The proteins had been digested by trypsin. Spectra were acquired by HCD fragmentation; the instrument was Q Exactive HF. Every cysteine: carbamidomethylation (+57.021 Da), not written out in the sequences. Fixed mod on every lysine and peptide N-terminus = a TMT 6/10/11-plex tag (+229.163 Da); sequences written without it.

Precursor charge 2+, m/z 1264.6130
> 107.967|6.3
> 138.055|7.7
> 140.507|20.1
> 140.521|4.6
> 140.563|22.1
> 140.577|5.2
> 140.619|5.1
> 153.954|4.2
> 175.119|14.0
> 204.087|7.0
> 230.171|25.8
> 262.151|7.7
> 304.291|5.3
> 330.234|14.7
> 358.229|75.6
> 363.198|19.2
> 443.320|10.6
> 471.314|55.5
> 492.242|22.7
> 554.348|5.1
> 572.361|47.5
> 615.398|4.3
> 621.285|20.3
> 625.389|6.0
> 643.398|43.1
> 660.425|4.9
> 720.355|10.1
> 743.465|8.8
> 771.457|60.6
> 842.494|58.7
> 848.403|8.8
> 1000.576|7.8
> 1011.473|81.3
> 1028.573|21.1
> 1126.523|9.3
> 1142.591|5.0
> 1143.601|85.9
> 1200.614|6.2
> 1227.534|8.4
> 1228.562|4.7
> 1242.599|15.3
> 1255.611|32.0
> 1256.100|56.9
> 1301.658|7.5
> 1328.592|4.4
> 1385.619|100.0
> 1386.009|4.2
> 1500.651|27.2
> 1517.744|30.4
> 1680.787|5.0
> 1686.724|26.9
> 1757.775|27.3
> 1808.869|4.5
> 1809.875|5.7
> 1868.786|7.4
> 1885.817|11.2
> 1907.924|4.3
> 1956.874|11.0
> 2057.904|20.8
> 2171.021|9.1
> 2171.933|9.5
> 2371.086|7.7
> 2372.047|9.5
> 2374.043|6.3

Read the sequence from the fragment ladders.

The uncharged mass of the precursor at m/z 1264.6130 (2+) is 2527.211 Da.

The y ions, taken from the C-terminus, build up from water plus a proton (19.018):
y1 175.119: +156.101 = R
y2 262.151: +87.032 = S
y3 363.198: +101.047 = T
y4 492.242: +129.044 = E
y5 621.285: +129.043 = E
y6 720.355: +99.070 = V
y7 848.403: +128.048 = Q
y8 1011.473: +163.070 = Y
y(n) 1328.592: +317.119 = a gap that fits M + W (order open)
y(n) 1385.619: +57.027 = G
y(n) 1500.651: +115.032 = D
y(n) 1686.724: +186.073 = W
y(n) 1757.775: +71.051 = A
y(n) 1885.817: +128.042 = Q
y(n) 2057.904: +172.087 = a gap that fits A + T (order open)
MH+ minus the last y ion: 470.31 = a gap that fits L/I + Q, after taking off the terminal +229.16 (order open)

From the N-terminus, the b series, with one proton (1.007) as its origin:
b1 358.229: +357.222 = Q with the terminal +229.16
b2 471.314: +113.085 = L/I
b3 572.361: +101.047 = T
b4 643.398: +71.037 = A
b5 771.457: +128.059 = Q
b6 842.494: +71.037 = A
b7 1028.573: +186.079 = W
b8 1143.601: +115.028 = D
b9 1200.614: +57.013 = G
b10 1301.658: +101.044 = T
b12 1517.744: +216.086 = a gap that fits D + T, or E + S (order open)
b14 1808.869: +291.125 = a gap that fits Q + Y (order open)
b15 1907.924: +99.055 = V

Partial sequence: QLTAQAWDGT{216.086}YQVEETSR. L is written for L/I.

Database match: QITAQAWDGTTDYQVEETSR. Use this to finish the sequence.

TD accounts for the 216.086 gap (calc. 216.075).
The whole peptide comes to 2527.203 Da, against 2527.211 measured.

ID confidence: high, 99%
Matched peaks: 175.119 [y1] | 230.171 [cleaved tag] | 262.151 [y2] | 330.234 [a1] | 358.229 [b1] | 363.198 [y3] | 443.320 [a2] | 471.314 [b2] | 492.242 [y4] | 554.348 [b3-H2O] | 572.361 [b3] | 615.398 [a4] | 621.285 [y5] | 625.389 [b4-H2O] | 643.398 [b4] | 720.355 [y6] | 743.465 [a5] | 771.457 [b5] | 842.494 [b6] | 848.403 [y7] | 1000.576 [a7] | 1011.473 [y8] | 1028.573 [b7] | 1143.601 [b8] | 1200.614 [b9] | 1255.611 [p-H2O^2] | 1256.100 [p-NH3^2] | 1301.658 [b10] | 1328.592 [y11] | 1385.619 [y12] | 1500.651 [y13] | 1517.744 [b12] | 1686.724 [y14] | 1757.775 [y15] | 1808.869 [b14] | 1809.875 [b14 13C] | 1868.786 [y16-NH3] | 1885.817 [y16] | 1907.924 [b15] | 1956.874 [y17] | 2057.904 [y18]